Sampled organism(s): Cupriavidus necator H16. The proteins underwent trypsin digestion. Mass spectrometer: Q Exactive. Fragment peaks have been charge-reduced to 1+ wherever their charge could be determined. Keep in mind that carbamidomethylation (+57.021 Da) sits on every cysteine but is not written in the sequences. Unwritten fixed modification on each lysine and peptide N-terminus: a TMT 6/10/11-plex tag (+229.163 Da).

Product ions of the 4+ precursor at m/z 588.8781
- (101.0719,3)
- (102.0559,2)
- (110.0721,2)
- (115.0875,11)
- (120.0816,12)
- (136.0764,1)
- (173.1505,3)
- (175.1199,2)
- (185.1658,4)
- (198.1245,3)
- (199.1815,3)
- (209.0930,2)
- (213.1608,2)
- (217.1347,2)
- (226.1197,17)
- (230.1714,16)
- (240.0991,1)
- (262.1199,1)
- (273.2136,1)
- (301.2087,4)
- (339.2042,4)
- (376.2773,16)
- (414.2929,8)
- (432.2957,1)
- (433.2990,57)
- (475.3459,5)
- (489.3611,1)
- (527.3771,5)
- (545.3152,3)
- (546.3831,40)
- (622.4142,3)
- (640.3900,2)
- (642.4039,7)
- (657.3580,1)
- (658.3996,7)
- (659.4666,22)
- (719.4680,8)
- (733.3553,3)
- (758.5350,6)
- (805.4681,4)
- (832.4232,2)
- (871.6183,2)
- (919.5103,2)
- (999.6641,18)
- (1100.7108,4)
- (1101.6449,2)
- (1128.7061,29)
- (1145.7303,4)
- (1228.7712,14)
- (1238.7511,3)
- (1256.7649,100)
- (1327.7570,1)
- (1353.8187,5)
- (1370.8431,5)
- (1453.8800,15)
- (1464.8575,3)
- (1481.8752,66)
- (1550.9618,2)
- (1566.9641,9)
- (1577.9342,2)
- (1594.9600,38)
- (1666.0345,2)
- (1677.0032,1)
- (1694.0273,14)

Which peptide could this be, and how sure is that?
ALIDKEQPQLVILGK - near certain

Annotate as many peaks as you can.
b7+ (1256.7649) | b9+ (1481.8752) | y2+ (433.2990) | y3+ (546.3831) | b10+ (1594.9600) | b6+ (1128.7061) | y4+ (659.4666) | b5+ (999.6641) | internal QP (226.1197) | y1+ (376.2773) | cleaved tag (230.1714) | a9+ (1453.8800) | a7+ (1228.7712) | b11+ (1694.0273) | a10+ (1566.9641) | b2+ (414.2929) | b4+ (642.4039) | y5+ (758.5350) | b8+ (1353.8187) | b3+ (527.3771) | a6+ (1100.7108) | internal PQL (339.2042) | b1+ (301.2087) | internal LV-CO (185.1658) | imm(Q) (101.0719) | b9-NH3+ (1464.8575) | internal QP-CO (198.1245) | b7-H2O+ (1238.7511) | b10-NH3+ (1577.9342) | a11+ (1666.0345) | imm(E) (102.0559) | internal LV (213.1608) | y6+ (871.6183) | b11-NH3+ (1677.0032) | a1+ (273.2136)

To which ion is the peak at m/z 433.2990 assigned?
Ion: y2+. m/z: 433.2990. Corresponds to the last 2 residues (GK), charge 1+.

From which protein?
Electron transfer flavoprotein subunit beta (fixA, Q0KDG0), residues 103 to 117.